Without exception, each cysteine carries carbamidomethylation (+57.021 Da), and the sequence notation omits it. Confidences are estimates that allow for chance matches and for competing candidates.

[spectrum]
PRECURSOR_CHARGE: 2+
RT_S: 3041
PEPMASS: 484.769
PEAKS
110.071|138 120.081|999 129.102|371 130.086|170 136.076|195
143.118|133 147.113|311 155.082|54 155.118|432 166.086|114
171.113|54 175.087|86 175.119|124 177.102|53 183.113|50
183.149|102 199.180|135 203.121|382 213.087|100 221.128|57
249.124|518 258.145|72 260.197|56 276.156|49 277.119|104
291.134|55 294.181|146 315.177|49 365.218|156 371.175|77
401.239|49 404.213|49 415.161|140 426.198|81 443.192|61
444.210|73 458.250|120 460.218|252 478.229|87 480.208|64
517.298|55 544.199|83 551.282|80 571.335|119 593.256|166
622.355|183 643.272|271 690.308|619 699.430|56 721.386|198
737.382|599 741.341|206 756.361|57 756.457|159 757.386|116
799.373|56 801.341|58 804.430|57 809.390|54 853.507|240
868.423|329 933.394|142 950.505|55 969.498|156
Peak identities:
y1 +R: 175.119
y3 +PW: 458.250
y4 +L: 571.335
y5 +K: 699.430
y6 +G: 756.457
y7 +P: 853.507
b2 +DP: 213.087
Candidate: DPGKLPWR - very likely, 90%
Modified residues: none; Elemental formula: C45H69N13O11; Matched intensity: 9%; Bonds covered: 6 of 7; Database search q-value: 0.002; Precursor neutral mass: 967.523 Da; Order not shown by the fragments: P6-W7

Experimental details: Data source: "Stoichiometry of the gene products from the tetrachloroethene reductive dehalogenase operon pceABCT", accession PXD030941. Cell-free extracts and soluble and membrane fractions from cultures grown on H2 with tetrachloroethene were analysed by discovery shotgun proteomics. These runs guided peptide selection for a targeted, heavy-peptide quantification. Proteins were cut into peptides with trypsin. Mass spectrometer: Orbitrap Exploris 480.